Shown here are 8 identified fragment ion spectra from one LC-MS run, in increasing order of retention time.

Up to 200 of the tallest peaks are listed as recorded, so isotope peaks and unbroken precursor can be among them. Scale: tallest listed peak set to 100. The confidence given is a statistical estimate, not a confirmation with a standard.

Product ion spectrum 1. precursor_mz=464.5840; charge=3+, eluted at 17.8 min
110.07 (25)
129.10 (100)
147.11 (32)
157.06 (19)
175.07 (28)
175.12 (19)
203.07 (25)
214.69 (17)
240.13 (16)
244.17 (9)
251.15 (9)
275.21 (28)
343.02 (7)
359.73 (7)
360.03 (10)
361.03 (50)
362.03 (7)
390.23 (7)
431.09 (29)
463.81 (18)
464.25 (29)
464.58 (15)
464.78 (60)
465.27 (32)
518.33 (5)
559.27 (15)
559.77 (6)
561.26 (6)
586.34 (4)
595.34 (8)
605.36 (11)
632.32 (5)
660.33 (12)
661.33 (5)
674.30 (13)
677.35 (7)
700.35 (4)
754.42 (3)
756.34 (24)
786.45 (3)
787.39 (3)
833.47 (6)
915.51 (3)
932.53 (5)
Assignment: SDEKVDLSKDKK [99%]
Calculated monoisotopic mass: 1390.7304 Da
Mass error: -0.1 ppm
Explained intensity: 44%
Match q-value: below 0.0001
Measured neutral mass: 1390.730 Da
Assignments:
m/z 129.10: y1-H2O
m/z 147.11: y1
m/z 175.07: a2
m/z 203.07: b2
m/z 251.15: y4-NH3²⁺
m/z 275.21: y2
m/z 359.73: y6²⁺
m/z 390.23: y3
m/z 464.58: p³⁺
m/z 518.33: y4
m/z 559.27: b5
m/z 586.34: y10-H2O²⁺
m/z 595.34: y10²⁺
m/z 605.36: y5
m/z 674.30: b6
m/z 787.39: b7
m/z 833.47: y7
m/z 915.51: y8-NH3
m/z 932.53: y8

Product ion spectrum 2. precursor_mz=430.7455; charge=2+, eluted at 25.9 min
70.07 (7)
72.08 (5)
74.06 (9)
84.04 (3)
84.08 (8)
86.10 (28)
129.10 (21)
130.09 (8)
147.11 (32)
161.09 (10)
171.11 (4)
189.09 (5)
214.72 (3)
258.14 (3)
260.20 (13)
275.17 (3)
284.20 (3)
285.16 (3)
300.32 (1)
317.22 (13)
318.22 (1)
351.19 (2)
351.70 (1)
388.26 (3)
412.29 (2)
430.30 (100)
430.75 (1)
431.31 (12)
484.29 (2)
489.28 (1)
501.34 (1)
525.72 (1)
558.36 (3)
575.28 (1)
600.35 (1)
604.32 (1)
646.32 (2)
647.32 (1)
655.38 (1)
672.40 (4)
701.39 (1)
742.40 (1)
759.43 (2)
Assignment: TSNGLIQK [99%]
Calculated monoisotopic mass: 859.4763 Da
Mass error: +0.1 ppm
Explained intensity: 48%
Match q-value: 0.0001
Measured neutral mass: 859.476 Da
Assignments:
m/z 74.06: a1
m/z 84.04: imm Q-NH3
m/z 84.08: imm K-NH3
m/z 86.10: imm L/I
m/z 129.10: y1-H2O
m/z 130.09: y1-NH3
m/z 147.11: y1
m/z 161.09: a2
m/z 171.11: internal GL
m/z 189.09: b2
m/z 258.14: y2-NH3
m/z 275.17: y2
m/z 284.20: internal GLI
m/z 285.16: internal NGL
m/z 388.26: y3
m/z 501.34: y4
m/z 558.36: y5
m/z 672.40: y6
m/z 742.40: y7-NH3
m/z 759.43: y7

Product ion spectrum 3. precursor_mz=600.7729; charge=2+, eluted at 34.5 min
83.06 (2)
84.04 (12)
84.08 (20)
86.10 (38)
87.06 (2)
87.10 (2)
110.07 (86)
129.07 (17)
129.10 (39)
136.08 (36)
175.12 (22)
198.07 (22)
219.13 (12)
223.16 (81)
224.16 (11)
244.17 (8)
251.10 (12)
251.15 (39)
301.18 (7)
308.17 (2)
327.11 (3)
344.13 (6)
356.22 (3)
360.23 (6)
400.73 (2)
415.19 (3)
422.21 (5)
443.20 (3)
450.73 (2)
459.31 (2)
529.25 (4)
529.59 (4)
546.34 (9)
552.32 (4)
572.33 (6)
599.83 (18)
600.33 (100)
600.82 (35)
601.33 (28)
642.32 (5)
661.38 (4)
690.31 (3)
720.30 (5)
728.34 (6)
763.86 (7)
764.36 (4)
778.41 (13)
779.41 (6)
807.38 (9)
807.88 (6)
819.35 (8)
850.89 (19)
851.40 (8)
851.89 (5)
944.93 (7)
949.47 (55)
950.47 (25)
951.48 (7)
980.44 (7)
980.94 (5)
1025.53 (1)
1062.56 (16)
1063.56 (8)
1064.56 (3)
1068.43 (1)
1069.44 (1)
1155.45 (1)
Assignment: KSDSSGQEYSL [90%]
Calculated monoisotopic mass: 1199.5306 Da
Mass error: +0.5 ppm
Explained intensity: 14%
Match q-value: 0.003
Measured neutral mass: 1199.531 Da
Assignments:
m/z 84.04: imm E-H2O
m/z 84.08: imm K-NH3
m/z 86.10: imm L/I
m/z 87.10: imm L/I+i
m/z 136.08: imm Y
m/z 219.13: y2
m/z 690.31: b7
m/z 819.35: b8
m/z 1069.44: b10
Another precursor seems to contribute: HIGNPEYLTR, charge 2, m/z 600.31; its peaks: y1 175.12, b2 251.15, b3 308.17, b4 422.21, y6 778.41, y8 949.47, y9 1062.56

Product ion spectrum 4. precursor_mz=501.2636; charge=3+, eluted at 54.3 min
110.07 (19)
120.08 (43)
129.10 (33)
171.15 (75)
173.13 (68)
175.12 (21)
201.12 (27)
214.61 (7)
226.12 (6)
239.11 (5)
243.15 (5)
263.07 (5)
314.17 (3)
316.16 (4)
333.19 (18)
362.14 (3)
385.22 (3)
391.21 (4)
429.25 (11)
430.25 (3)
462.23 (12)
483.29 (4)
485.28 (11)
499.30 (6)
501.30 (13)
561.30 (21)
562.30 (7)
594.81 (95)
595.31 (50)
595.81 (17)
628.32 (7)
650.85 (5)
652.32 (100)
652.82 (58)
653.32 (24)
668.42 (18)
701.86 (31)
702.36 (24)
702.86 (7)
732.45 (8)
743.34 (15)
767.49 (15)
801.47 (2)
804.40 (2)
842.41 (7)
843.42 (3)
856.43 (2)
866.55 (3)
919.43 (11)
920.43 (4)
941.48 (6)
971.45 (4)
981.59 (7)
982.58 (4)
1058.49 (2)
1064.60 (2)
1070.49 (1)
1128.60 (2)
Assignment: VVDIRGWDVETGR [99%]
Calculated monoisotopic mass: 1500.7685 Da
Mass error: +0.3 ppm
Explained intensity: 58%
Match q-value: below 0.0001
Measured neutral mass: 1500.769 Da
Assignments:
m/z 171.15: a2
m/z 175.12: y1
m/z 314.17: b3
m/z 316.16: y3-NH3
m/z 333.19: y3
m/z 385.22: internal DIR
m/z 462.23: y4
m/z 561.30: y5
m/z 562.30: y5+i
m/z 594.81: y10²⁺
m/z 595.31: y10²⁺+i
m/z 595.81: y10²⁺+2i
m/z 652.32: y11²⁺
m/z 652.82: y11²⁺+i
m/z 701.86: y12²⁺
m/z 702.36: y12²⁺+i
m/z 702.86: y12²⁺+2i
m/z 919.43: y8
m/z 920.43: y8+i
m/z 941.48: b8

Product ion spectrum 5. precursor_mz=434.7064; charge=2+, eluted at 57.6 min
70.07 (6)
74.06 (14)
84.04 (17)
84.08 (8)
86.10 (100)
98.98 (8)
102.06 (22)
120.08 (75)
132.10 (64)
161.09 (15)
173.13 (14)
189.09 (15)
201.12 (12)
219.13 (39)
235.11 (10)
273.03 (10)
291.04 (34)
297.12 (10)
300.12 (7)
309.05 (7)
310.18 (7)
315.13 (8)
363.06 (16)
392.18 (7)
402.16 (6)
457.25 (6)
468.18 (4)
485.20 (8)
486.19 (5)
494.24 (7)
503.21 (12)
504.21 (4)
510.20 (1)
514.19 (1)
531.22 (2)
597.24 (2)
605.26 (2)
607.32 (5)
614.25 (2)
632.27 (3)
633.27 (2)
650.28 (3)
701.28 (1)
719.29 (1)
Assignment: TSEGQFSL [98%]
Calculated monoisotopic mass: 867.3974 Da
Mass error: +1.0 ppm
Explained intensity: 74%
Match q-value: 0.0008
Measured neutral mass: 867.398 Da
Assignments:
m/z 74.06: a1
m/z 84.04: imm E-H2O
m/z 86.10: imm L/I
m/z 102.06: imm E
m/z 120.08: imm F
m/z 132.10: y1
m/z 161.09: a2
m/z 189.09: b2
m/z 201.12: y2-H2O
m/z 219.13: y2
m/z 235.11: internal FS
m/z 297.12: internal EGQ-H2O
m/z 300.12: b3-H2O
m/z 315.13: internal EGQ
m/z 402.16: internal SEGQ
m/z 485.20: b5-H2O
m/z 503.21: b5
m/z 504.21: b5+i
m/z 632.27: b6-H2O
m/z 633.27: b6-H2O+i
m/z 650.28: b6

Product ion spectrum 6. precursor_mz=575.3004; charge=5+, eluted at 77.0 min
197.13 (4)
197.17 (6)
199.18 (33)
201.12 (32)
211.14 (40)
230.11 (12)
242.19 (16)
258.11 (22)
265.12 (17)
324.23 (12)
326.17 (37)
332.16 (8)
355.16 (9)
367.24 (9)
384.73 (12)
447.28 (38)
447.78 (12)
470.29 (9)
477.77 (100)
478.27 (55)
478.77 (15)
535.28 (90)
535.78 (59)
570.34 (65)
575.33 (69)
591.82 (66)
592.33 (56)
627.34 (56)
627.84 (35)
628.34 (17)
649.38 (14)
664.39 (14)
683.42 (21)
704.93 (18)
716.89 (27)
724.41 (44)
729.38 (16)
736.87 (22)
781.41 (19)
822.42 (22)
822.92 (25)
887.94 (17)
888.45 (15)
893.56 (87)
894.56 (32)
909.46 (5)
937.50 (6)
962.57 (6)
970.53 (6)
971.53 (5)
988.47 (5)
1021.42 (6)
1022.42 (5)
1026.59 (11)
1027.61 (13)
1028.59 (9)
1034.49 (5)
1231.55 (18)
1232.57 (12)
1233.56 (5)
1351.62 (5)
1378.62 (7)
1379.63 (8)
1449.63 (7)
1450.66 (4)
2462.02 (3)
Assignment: IKPIFSFAGHMGEGFALDWSPRVPGR [90%]
Calculated monoisotopic mass: 2871.4643 Da
Mass error: +0.5 ppm
Explained intensity: 45%
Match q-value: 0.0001
Measured neutral mass: 2871.466 Da
Assignments:
m/z 242.19: b2
m/z 384.73: y7²⁺
m/z 477.77: y8²⁺
m/z 478.27: y8²⁺+i
m/z 478.77: y8²⁺+2i
m/z 535.28: y9²⁺
m/z 535.78: y9²⁺+i
m/z 591.82: y10²⁺
m/z 592.33: y10²⁺+i
m/z 627.34: y11²⁺
m/z 627.84: y11²⁺+i
m/z 628.34: y11²⁺+2i
m/z 664.39: y6-NH3
m/z 729.38: y13²⁺
m/z 736.87: b14²⁺
m/z 822.42: y15²⁺
m/z 822.92: y15²⁺+i
m/z 887.94: y16²⁺
m/z 937.50: y8-NH3

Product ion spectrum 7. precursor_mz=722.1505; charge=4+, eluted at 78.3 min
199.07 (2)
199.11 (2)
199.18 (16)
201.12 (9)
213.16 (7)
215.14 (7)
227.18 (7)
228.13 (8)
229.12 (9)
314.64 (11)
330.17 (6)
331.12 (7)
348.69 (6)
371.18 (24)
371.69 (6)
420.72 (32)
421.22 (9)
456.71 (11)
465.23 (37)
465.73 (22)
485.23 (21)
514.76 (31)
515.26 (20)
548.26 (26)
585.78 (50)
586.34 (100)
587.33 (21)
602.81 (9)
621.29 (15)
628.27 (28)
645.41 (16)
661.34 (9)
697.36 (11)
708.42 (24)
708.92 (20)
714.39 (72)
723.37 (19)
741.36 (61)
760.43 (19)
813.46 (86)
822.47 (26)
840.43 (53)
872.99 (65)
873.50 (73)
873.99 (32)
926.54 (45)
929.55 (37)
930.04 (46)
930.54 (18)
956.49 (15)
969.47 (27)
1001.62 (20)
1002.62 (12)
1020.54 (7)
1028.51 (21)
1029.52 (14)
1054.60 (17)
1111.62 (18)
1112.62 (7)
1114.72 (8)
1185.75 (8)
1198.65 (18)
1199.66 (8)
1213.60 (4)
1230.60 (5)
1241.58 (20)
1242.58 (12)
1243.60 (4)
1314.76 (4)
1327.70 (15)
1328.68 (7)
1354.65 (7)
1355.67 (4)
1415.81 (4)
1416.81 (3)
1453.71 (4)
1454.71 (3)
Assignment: KTAHSFEQVLTDITEAIKLDSGVVKR [90%]
Calculated monoisotopic mass: 2884.5658 Da
Mass error: +2.4 ppm
Explained intensity: 37%
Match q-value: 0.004
Measured neutral mass: 2884.573 Da
Assignments:
m/z 330.17: internal LTD
m/z 456.71: b8-NH3²⁺
m/z 465.23: b8²⁺
m/z 465.73: b8²⁺+i
m/z 514.76: b9²⁺
m/z 515.26: b9²⁺+i
m/z 645.41: y6
m/z 708.42: y13²⁺
m/z 708.92: y13²⁺+i
m/z 760.43: y7
m/z 813.46: y15-H2O²⁺
m/z 822.47: y15²⁺
m/z 872.99: y16²⁺
m/z 873.50: y16²⁺+i
m/z 929.55: y17²⁺
m/z 1001.62: y9
m/z 1002.62: y9+i
m/z 1028.51: b9
m/z 1029.52: b9+i
m/z 1114.72: y10
m/z 1185.75: y11
m/z 1314.76: y12
m/z 1415.81: y13
m/z 1416.81: y13+i
m/z 1453.71: b13-NH3
m/z 1454.71: b13-NH3+i

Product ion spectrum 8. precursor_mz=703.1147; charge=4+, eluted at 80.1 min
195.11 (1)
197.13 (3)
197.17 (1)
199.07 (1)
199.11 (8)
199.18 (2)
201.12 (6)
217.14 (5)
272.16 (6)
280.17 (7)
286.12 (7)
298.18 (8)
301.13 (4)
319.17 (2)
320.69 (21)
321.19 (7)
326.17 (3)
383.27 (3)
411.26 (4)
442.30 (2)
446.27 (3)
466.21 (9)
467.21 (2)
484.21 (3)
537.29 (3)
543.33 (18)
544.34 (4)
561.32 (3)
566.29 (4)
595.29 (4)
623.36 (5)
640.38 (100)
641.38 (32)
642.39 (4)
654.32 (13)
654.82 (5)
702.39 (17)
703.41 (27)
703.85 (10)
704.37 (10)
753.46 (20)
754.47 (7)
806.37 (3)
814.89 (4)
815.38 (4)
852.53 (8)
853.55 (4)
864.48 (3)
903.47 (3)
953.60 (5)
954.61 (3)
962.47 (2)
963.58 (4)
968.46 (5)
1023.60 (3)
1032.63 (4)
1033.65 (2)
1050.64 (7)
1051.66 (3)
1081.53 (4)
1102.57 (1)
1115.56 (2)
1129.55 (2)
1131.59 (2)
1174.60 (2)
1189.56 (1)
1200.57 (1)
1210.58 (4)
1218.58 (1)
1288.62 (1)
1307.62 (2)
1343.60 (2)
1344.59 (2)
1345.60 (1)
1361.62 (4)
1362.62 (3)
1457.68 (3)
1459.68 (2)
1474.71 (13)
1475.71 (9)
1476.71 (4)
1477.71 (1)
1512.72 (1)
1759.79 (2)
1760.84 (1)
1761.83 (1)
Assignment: WNQDTMEQKTVIPGMPTVIPPGLTR [90%]
Calculated monoisotopic mass: 2808.4303 Da
Mass error: -0.2 ppm
Explained intensity: 61%
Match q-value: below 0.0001
Measured neutral mass: 2808.430 Da
Assignments:
m/z 195.11: internal PP
m/z 199.11: internal PT
m/z 201.12: internal TV
m/z 272.16: y5²⁺
m/z 280.17: internal PTV-H2O
m/z 286.12: internal PGM
m/z 298.18: internal PTV
m/z 301.13: b2
m/z 320.69: y6²⁺
m/z 321.19: y6²⁺+i
m/z 411.26: internal TVIP
m/z 442.30: internal KTVI
m/z 446.27: y4
m/z 543.33: y5
m/z 623.36: y6-NH3
m/z 640.38: y6
m/z 641.38: y6+i
m/z 753.46: y7
m/z 754.47: y7+i
m/z 806.37: b14-NH3²⁺
m/z 814.89: b14²⁺
m/z 852.53: y8
m/z 1032.63: y10-H2O
m/z 1050.64: y10
m/z 1343.60: b11-H2O
m/z 1344.59: b11-NH3
m/z 1345.60: b11-NH3+i
m/z 1361.62: b11
m/z 1362.62: b11+i
m/z 1457.68: b12-NH3
m/z 1474.71: b12
m/z 1475.71: b12+i
m/z 1476.71: b12+2i
m/z 1477.71: b12+3i

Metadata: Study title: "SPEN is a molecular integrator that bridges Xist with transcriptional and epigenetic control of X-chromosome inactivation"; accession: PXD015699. Species: Mus musculus. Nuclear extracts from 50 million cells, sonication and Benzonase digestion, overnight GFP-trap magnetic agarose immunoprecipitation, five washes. The sample: material: nuclear extract; extract: GFP-trap immunoprecipitate. enzyme=trypsin. Precursors were fragmented using HCD; instrument: Q Exactive HF-X.